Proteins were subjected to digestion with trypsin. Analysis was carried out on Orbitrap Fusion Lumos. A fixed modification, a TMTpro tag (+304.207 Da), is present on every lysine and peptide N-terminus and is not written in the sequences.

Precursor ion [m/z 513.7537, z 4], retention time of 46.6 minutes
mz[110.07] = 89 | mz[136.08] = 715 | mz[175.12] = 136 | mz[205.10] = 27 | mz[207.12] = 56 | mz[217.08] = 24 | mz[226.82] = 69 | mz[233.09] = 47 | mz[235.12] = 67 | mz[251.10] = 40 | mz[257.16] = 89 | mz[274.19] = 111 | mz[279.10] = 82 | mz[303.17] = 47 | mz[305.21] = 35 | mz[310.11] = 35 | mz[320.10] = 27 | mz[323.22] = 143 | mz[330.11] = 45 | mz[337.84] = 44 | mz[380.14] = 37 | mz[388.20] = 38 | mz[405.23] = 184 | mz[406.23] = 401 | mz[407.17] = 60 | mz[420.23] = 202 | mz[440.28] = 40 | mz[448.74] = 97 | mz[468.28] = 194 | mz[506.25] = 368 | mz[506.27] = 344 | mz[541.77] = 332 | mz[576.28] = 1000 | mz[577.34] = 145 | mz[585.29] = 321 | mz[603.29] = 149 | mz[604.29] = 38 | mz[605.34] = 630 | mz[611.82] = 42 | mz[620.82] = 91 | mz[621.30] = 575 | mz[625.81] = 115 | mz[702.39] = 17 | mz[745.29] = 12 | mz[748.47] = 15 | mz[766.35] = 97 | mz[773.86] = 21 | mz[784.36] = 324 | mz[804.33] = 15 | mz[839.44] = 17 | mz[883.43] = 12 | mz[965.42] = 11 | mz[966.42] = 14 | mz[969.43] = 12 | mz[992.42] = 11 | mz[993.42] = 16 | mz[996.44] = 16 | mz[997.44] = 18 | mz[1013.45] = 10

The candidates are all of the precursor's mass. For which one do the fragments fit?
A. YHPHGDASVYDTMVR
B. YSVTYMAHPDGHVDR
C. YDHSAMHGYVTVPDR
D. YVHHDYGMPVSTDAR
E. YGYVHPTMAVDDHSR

A. In terms of matched b and y ions, the counts are 19 for A, 2 for B, 2 for C, 2 for D and 2 for E.

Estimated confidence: very strong
Interpreted peaks: 110.07 immonium H; 136.08 immonium Y; 175.12 y1+; 205.10 TM-CO internal; 207.12 HP-CO internal; 217.08 DT internal; 233.09 TM internal; 235.12 HP internal; 251.10 YD-CO internal; 257.16 y2-NH3+; 274.19 y2+; 279.10 YD internal; 303.17 b2++; 305.21 intact tag; 310.11 HGD internal; 337.84 b6+++; 380.14 YDT internal; 388.20 y3-NH3+; 405.23 y3+; 407.17 PHGD internal; 420.23 b4++; 440.28 a1+; 448.74 b5++; 468.28 b1+; 506.25 b6++; 506.27 y4+; 541.77 b7++; 576.28 b8-H2O++; 577.34 a2+; 585.29 b8++; 603.29 y5-H2O+; 605.34 b2+; 621.30 y5+; 625.81 b9-H2O++; 702.39 b3+; 766.35 y6-H2O+; 773.86 b11++; 784.36 y6+; 839.44 b4+; 883.43 y7+